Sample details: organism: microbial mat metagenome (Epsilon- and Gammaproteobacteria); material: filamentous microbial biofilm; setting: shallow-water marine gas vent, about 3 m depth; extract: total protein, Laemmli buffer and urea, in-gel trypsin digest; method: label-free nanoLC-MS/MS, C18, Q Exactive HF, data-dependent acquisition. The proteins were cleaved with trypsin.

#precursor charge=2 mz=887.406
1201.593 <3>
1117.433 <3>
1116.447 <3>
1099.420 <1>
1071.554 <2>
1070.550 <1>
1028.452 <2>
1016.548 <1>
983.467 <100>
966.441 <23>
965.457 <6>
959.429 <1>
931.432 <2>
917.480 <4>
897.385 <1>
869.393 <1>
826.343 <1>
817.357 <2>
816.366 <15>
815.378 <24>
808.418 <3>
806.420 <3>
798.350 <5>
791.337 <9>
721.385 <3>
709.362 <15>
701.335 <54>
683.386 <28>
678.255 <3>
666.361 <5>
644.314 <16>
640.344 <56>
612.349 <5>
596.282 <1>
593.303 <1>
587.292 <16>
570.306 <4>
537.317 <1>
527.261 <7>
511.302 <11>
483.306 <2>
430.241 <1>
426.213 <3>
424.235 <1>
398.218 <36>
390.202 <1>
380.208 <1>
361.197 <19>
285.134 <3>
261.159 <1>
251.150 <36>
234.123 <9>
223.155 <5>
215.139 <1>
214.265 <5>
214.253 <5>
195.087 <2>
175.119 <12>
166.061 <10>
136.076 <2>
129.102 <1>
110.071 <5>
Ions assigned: 175.119 y1; 361.197 y2; 587.292 y4; 644.314 y5; 701.335 y6; 815.378 y7; 983.467 y9; 251.150 b2; 398.218 b3; 511.302 b4; 640.344 b5; 791.337 b6; 959.429 b8; 798.350 y7-NH3; 869.393 y8-NH3; 965.457 y9-H2O; 966.441 y9-NH3; 1116.447 y10-H2O; 1117.433 y10-NH3; 380.208 b3-H2O; 223.155 a2; 483.306 a4; 612.349 a5; 931.432 a8; 261.159 internal-FL; 285.134 internal-HF; 390.202 internal-FLE; 527.261 internal-HFLE; 110.071 imm. H
Best hit: IHFLEC[+47.9847]PANGGPEWR - fairly high
PTMs: trioxidation on C6
Calculated mass: 1772.7941 Da
Explained intensity: 76%
Order not fixed by the main ion series: I1-H2, P7-A8, P12-E13